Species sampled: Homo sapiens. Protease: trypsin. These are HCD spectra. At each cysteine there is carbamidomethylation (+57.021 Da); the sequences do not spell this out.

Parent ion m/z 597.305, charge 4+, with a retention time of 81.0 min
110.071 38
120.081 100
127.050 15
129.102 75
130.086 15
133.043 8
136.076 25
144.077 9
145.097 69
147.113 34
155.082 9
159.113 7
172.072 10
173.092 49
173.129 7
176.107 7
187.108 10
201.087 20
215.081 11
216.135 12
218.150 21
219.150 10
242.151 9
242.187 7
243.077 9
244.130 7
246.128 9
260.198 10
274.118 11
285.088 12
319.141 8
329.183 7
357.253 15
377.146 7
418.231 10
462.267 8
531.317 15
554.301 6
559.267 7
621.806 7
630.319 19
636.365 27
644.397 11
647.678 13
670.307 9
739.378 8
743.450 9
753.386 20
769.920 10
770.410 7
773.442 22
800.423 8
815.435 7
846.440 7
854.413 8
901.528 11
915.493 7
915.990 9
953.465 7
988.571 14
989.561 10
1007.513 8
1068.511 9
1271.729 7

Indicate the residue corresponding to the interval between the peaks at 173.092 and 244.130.
The peaks are 71.038 apart, matching alanine (A) with residue mass 71.037.

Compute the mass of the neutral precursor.
The value is 2385.191 Da, the product of (m/z − 1.00728) and 4.

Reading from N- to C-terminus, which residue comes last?
K = lysine.

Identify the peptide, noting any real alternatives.
TAAENDFVTLKKDVDNAYMIK, 99%

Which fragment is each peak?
{"imm. F": 120.08, "y1-H2O": 129.10, "a2": 145.10, "b2": 173.09, "y1": 147.11, "imm. Y": 136.08, "y1-NH3": 130.09, "a3": 216.14, "y13^2+": 769.92, "y2": 260.20, "y9": 1068.51, "b2-H2O": 155.08, "y7": 854.41, "y6": 739.38, "y17^2+": 1007.51, "int. NDF": 377.15, "y2-H2O": 242.19, "y8": 953.47, "b3": 244.13, "y4": 554.30}
Another precursor seems to contribute: NGFIQSLKDDPSVSKEILAEAK (4+, m/z 598.07): b2 172.07, y2 218.15, b3 319.14, y4 418.23, y5 531.32, y6 644.40, y7 773.44, y9 988.57, y12 1271.73